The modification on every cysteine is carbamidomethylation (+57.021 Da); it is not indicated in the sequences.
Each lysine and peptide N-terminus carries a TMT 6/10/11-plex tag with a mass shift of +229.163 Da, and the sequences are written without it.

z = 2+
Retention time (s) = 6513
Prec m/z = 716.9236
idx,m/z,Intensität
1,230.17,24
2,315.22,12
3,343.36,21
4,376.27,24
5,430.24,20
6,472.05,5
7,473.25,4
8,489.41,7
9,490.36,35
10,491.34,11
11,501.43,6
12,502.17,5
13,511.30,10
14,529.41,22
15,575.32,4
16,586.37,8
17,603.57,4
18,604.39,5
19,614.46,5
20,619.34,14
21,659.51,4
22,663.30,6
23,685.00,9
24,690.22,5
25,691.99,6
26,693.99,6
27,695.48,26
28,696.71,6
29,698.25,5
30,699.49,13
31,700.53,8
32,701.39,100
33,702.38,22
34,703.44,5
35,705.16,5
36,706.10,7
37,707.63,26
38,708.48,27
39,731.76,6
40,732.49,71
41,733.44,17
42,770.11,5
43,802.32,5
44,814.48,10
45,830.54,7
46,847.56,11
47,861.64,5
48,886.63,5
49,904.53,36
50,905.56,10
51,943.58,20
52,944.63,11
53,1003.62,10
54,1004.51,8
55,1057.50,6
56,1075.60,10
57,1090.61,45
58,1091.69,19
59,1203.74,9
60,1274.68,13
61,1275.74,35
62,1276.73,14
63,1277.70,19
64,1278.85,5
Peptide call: LSVGDIENK [confident]
Mods: only the fixed ones; Monoisotopic mass: 1431.8339 Da; Explained intensity: 62%; Bonds covered: 8 of 8; Protein's organism: Homo sapiens; Stretches of unproven order: none
Peak annotations:
- 315.22: a1+
- 343.36: b1+
- 376.27: y1+
- 430.24: b2+
- 490.36: y2+
- 491.34: y2+ isotope
- 501.43: a3+
- 511.30: b3-H2O+
- 529.41: b3+
- 586.37: b4+
- 619.34: y3+
- 701.39: b5+
- 702.38: b5+ isotope
- 732.49: y4+
- 733.44: y4+ isotope
- 814.48: b6+
- 830.54: y5-NH3+
- 847.56: y5+
- 886.63: y6-H2O+
- 904.53: y6+
- 905.56: y6+ isotope
- 943.58: b7+
- 944.63: b7+ isotope
- 1003.62: y7+
- 1004.51: y7+ isotope
- 1057.50: b8+
- 1090.61: y8+
- 1091.69: y8+ isotope

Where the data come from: Taxon: Homo sapiens. Digest: trypsin. Acquisition details: instrument Orbitrap Fusion, fragmentation CID. Fragments were measured at unit resolution, so match them within 0.5 m/z.